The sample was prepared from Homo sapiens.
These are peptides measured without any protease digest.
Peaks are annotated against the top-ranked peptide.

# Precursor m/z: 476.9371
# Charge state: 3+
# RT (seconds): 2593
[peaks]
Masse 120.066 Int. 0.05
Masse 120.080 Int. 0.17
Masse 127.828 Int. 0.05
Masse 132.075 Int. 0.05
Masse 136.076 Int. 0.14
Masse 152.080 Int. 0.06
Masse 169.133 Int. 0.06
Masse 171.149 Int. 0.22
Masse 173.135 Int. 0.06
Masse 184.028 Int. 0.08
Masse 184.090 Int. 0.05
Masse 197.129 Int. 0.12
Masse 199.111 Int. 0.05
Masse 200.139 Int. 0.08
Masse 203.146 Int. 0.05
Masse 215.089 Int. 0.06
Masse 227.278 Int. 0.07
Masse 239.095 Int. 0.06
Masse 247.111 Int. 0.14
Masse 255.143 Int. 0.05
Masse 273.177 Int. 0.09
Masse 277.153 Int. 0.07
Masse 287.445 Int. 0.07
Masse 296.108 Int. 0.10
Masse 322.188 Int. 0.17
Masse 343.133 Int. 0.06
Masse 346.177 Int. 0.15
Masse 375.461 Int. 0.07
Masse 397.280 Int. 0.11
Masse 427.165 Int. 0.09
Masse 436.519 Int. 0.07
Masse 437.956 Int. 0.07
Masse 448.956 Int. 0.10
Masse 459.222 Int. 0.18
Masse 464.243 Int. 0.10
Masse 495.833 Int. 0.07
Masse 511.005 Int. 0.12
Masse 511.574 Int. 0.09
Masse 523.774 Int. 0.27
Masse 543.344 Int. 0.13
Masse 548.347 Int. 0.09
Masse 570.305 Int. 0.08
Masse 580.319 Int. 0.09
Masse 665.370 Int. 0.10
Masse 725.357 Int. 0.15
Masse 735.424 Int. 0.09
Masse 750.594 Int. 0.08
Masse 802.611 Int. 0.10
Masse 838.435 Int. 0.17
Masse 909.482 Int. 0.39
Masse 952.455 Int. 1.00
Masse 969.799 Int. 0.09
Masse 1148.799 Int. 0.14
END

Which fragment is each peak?
y(1) +T: 120.07
y(7): 725.36
y(8) +L: 838.44
y(9) +A: 909.48
y(10)^2 +H: 523.77
y(11)^2 +L: 580.32
y(13)^2 +VA: 665.37
a(2): 171.15
int. ALH: 322.19
imm Y: 136.08

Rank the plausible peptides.
VVALHALSRYGAAT
Chance of being right: 99%

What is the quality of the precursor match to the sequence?
The calculated m/z comes out at 476.9368, for an error of +0.7 ppm.